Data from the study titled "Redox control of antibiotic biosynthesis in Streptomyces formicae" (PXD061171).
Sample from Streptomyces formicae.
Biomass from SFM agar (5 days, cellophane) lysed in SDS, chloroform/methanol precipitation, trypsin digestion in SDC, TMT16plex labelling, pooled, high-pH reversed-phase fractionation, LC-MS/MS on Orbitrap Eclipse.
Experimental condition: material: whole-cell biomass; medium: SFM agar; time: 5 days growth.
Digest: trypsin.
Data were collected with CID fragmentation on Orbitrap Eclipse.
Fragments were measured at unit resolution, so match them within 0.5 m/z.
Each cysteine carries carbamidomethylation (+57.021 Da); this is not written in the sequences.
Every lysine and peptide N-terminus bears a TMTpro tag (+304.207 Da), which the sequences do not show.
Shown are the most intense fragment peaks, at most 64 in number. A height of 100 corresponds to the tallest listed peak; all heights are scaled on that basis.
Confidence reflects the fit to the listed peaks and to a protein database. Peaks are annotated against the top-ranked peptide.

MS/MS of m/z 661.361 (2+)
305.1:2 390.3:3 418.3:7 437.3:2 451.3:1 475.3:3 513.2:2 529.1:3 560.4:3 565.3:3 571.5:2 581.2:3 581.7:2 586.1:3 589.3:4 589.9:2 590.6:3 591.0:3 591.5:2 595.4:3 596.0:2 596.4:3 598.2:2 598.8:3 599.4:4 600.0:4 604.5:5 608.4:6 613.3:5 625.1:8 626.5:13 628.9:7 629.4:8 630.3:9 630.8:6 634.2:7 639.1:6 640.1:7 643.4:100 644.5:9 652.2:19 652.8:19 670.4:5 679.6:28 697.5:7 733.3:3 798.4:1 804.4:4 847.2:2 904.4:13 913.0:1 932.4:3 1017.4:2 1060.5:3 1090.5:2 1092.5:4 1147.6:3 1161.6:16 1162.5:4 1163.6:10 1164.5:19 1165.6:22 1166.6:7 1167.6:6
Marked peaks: 904.4 y(9) | 418.3 b(1) | 475.3 b(2) | 804.4 b(6) | 932.4 b(7) | 1060.5 b(8) | 1147.6 b(9) | 652.2 precursor-H2O^2
Potential peptides:
1. LGNSGAQQSR (99%)
Chemical formula: C47[13C]7H93N17[15N]2O19; Bond coverage: 6 of 9; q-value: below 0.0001; Source protein: Glycerol operon regulatory protein (KY5_4014c, A0A291QBM9); Protein positions: 101-110; Protein's organism: Streptomyces formicae; Neutral mass: 1320.707 Da; Order not fixed by the main ion series: N3-A6